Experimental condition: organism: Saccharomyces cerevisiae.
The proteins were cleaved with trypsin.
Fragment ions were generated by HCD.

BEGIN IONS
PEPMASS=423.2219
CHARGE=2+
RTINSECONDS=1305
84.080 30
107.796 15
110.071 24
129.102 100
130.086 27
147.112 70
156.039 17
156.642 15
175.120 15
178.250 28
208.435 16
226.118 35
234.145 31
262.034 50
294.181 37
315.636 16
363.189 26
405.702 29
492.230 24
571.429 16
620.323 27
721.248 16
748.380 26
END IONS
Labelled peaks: 147.11 [y1 +K] | 234.15 [y2 +S] | 363.19 [y3 +E] | 492.23 [y4 +E] | 620.32 [y5 +K] | 748.38 [y6 +Q] | 226.12 [b2 +PQ] | 129.10 [y1-H2O] | 130.09 [y1-NH3] | 84.08 [imm(K-NH3)]
Call: PQKEESK - 99%
Modified residues: none | Calculated mass: 844.4290 Da | Precursor error: +0.2 ppm | Matched intensity: 57% | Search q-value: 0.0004 | Precursor neutral mass: 844.429 Da | Cleavage: one end was not made by the enzyme | Order not fixed by the main ion series: none